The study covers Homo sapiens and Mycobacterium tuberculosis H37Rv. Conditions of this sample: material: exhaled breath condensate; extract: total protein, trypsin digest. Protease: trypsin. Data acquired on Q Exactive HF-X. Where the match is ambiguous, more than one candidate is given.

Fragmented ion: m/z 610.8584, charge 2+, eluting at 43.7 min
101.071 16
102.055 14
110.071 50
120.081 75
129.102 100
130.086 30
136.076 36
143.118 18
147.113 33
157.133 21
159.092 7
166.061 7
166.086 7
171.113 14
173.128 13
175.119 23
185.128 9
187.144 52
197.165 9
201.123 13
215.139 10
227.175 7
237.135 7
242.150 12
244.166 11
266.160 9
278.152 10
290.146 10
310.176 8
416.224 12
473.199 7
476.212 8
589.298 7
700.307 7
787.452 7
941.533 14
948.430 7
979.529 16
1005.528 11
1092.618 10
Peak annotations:
- y1-H2O, 129.102
- y1-NH3, 130.086
- y1, 147.113
- immonium W, 159.092
- y2, 278.152
- y8, 979.529
- y9, 1092.618
Putative peptide: KLSSW(ox)VLLMK
Probability correct: 30%